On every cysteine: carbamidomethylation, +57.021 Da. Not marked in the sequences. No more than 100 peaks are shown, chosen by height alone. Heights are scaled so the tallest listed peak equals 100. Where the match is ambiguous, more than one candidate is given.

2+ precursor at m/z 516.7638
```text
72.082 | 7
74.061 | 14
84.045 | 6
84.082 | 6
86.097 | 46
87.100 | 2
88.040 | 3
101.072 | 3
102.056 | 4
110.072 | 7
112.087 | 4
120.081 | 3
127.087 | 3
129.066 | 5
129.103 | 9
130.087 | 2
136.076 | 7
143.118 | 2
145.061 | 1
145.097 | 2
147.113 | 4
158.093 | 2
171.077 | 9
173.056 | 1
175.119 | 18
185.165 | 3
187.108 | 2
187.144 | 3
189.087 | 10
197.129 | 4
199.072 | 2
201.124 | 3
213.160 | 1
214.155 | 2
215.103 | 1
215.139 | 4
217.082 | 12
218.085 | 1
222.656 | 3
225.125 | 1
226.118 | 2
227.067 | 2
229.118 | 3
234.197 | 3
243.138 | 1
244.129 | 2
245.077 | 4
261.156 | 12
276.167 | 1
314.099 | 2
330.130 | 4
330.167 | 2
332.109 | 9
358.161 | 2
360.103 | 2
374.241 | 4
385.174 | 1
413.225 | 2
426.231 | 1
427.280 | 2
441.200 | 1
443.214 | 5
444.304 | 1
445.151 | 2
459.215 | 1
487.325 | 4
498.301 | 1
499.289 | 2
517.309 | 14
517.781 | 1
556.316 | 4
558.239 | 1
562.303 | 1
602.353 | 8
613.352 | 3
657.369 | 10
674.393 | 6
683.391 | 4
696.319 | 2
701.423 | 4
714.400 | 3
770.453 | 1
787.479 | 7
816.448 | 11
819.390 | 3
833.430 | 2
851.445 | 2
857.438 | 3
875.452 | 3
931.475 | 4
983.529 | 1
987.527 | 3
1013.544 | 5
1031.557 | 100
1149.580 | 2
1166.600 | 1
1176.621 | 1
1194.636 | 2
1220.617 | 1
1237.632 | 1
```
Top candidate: TDDVDLINK, probability 99%
Mods: none; Chemical formula: C43H73N11O18; Monoisotopic mass: 1031.5135 Da; Precursor mass error: -0.4 ppm; Share of listed intensity explained: 36%; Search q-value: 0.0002; Source protein: Hydroxyacylglutathione hydrolase (gloB, A0A7H8U8L8); Residues: 219-227; Observed mass: 1031.513 Da; Order not fixed by the main ion series: none
Explained peaks:
mz,ion
86.097,Imm-L/I
74.061,a1
261.156,y2
217.082,b2
816.448,y7
189.087,a2
332.109,b3
129.103,y1-H2O
602.353,y5
72.082,Imm-V
84.082,Imm-K-NH3
443.214,internal-DVDL
374.241,y3
330.130,internal-DDV
487.325,y4
931.475,y8
701.423,y6
147.113,y1
88.040,Imm-D
87.100,Imm-L/I 13C
130.087,y1-NH3
199.072,b2-H2O
314.099,b3-H2O
244.129,y2-NH3
218.085,b2 13C

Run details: The sample is from Enterobacter cloacae. Peptides were generated by digestion with trypsin. The peptides were measured on Q Exactive Plus. These are deconvoluted peaks, so an ion of higher charge, the precursor included, can appear at its 1+ m/z.